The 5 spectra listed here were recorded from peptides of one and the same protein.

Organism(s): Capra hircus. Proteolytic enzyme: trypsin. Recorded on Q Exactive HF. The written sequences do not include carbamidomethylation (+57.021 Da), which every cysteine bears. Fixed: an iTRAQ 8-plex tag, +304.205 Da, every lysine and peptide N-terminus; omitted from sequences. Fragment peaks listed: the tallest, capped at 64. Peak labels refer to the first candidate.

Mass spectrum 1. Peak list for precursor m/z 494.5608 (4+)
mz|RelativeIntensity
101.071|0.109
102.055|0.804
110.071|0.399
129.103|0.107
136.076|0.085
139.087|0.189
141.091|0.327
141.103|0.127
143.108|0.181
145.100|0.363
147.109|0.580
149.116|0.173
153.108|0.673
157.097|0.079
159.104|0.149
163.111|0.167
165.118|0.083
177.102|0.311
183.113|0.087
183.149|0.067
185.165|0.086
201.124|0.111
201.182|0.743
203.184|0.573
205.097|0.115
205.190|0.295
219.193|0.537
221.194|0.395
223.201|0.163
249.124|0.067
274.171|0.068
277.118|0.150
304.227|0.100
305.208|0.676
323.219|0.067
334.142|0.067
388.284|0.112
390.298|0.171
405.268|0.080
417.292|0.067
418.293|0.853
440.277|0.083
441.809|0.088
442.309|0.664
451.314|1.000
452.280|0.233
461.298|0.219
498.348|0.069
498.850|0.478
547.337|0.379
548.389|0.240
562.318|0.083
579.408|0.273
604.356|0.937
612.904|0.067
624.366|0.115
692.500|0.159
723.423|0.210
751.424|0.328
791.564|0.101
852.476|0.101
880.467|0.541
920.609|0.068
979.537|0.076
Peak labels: 102.055 (Imm-E), 305.208 (tag ion), 390.298 (a1), 418.293 (b1), 442.309 (y2²⁺), 451.314 (y1), 498.850 (y3²⁺), 547.337 (b2), 548.389 (y4²⁺), 604.356 (b3), 612.904 (y5²⁺), 751.424 (b4), 852.476 (a5), 880.467 (b5), 979.537 (b6)
Rank 1: IEGFEVLKK - 0.99

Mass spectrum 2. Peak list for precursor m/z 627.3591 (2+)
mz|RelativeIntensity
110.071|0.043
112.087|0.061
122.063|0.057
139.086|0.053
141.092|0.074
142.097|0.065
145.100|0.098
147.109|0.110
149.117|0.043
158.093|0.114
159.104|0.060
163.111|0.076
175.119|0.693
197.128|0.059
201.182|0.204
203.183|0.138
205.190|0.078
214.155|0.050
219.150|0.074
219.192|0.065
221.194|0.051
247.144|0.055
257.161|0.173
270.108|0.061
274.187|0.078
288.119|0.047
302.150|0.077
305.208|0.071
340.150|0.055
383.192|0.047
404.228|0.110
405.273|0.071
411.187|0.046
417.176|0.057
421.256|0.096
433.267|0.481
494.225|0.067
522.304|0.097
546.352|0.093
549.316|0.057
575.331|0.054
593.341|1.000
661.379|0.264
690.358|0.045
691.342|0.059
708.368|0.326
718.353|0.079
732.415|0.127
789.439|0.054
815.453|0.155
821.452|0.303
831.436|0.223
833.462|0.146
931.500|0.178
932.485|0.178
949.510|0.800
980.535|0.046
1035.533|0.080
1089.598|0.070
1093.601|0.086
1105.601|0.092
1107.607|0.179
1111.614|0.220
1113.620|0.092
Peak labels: 112.087 (Imm-R-NH3), 158.093 (y1-NH3), 175.119 (y1), 219.150 (internal FV-CO), 247.144 (internal FV), 257.161 (y2-NH3), 270.108 (internal DAT-H2O), 274.187 (y2), 288.119 (internal DAT), 404.228 (y3-NH3), 405.273 (a1), 421.256 (y3), 433.267 (b1), 522.304 (y4), 546.352 (b2), 575.331 (y5-H2O), 593.341 (y5), 661.379 (b3), 690.358 (y6-H2O), 691.342 (y6-NH3), 708.368 (y6), 732.415 (b4), 815.453 (b5-H2O), 821.452 (y7), 833.462 (b5), 980.535 (b6)
Rank 1: QIDATFVR - 0.99

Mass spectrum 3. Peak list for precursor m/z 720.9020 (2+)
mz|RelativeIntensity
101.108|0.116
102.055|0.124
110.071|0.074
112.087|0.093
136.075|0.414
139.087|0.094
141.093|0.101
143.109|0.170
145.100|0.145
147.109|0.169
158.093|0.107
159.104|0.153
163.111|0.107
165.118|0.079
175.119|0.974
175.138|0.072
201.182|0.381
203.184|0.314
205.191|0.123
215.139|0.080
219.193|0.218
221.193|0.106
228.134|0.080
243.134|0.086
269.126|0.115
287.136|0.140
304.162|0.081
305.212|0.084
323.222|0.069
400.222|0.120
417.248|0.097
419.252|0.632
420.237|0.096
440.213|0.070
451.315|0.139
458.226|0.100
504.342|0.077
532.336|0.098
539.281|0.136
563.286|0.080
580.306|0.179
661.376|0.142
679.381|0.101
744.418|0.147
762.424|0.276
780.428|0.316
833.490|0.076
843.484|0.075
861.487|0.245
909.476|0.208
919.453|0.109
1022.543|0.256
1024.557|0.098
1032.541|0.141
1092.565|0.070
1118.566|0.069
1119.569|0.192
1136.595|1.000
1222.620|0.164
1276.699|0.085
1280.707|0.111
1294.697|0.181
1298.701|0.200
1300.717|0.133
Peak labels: 102.055 (Imm-E), 112.087 (Imm-R-NH3), 136.075 (Imm-Y), 158.093 (y1-NH3), 175.119 (y1), 215.139 (internal LE-CO), 243.134 (internal LE), 287.136 (y2-NH3), 304.162 (y2), 305.212 (tag ion), 400.222 (y3-NH3), 417.248 (y3), 419.252 (b1), 504.342 (a2), 532.336 (b2), 563.286 (y4-NH3), 580.306 (y4), 661.376 (b3), 679.381 (y5), 744.418 (b4-H2O), 762.424 (b4), 780.428 (y6), 843.484 (b5-H2O), 861.487 (b5), 909.476 (y7), 1022.543 (y8), 1024.557 (b6)
Rank 1: NLETVYLER - 0.99

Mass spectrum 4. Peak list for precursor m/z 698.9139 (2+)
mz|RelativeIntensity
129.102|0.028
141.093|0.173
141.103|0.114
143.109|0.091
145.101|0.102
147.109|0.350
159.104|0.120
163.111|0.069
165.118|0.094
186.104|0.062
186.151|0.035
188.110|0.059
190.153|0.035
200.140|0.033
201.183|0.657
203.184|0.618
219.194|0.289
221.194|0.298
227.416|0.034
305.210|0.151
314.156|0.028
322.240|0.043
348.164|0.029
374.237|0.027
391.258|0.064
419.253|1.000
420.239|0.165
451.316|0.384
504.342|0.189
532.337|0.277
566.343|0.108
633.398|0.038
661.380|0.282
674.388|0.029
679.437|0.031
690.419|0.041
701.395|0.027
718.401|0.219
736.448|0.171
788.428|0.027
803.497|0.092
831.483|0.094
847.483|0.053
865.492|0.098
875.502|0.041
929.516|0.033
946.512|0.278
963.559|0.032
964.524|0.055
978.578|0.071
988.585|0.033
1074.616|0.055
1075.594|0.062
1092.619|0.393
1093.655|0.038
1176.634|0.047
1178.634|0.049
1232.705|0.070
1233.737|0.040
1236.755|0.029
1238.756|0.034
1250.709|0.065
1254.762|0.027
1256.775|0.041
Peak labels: 305.210 (tag ion), 391.258 (a1), 419.253 (b1), 451.316 (y1), 504.342 (a2), 532.337 (b2), 566.343 (y2), 661.380 (b3), 718.401 (b4), 736.448 (y4), 831.483 (b5), 847.483 (y5-H2O), 865.492 (y5), 946.512 (b6), 978.578 (y6)
Rank 1: NIEGLDK - 0.99

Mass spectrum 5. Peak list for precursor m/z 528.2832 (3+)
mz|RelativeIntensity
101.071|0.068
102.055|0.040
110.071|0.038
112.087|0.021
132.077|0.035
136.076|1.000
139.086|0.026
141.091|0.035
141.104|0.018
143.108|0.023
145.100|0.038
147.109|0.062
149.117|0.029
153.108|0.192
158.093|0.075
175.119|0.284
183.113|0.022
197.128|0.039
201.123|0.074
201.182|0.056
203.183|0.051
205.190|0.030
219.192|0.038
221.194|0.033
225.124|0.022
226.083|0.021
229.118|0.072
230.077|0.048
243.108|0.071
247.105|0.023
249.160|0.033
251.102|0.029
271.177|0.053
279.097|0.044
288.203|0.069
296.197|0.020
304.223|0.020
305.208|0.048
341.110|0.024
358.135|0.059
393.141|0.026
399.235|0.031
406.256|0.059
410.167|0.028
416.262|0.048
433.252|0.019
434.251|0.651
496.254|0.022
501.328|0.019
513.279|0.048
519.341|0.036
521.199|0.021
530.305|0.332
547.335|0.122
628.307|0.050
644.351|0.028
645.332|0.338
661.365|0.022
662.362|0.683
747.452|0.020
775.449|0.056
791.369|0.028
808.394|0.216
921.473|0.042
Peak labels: 101.071 (Imm-Q), 102.055 (Imm-E), 112.087 (Imm-R-NH3), 136.076 (Imm-Y), 158.093 (y1-NH3), 175.119 (y1), 201.123 (internal LD-CO), 229.118 (internal LD), 230.077 (internal DN), 243.108 (internal NQ), 251.102 (internal YD-CO), 271.177 (y2-NH3), 279.097 (internal YD), 288.203 (y2), 358.135 (internal DNQ), 393.141 (internal YDN), 399.235 (y3-NH3), 406.256 (a1), 416.262 (y3), 434.251 (b1), 513.279 (y4-NH3), 519.341 (a2), 521.199 (internal YDNQ), 530.305 (y4), 547.335 (b2), 628.307 (y5-NH3), 644.351 (b3-H2O), 645.332 (y5), 662.362 (b3), 747.452 (a4), 775.449 (b4), 791.369 (y6-NH3), 808.394 (y6), 921.473 (y7)
Rank 1: ELDLYDNQIR - 0.99

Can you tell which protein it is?
Protein phosphatase 1 regulatory subunit 7 (PPP1R7, A0A8C2NH13).

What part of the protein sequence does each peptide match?
IEGFEVLKK (124-132), ELDLYDNQIR (157-166), NIEGLDK (189-195), NLETVYLER (355-363), QIDATFVR (385-392).

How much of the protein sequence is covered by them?
Coverage: 43 of 393 residues, 11%.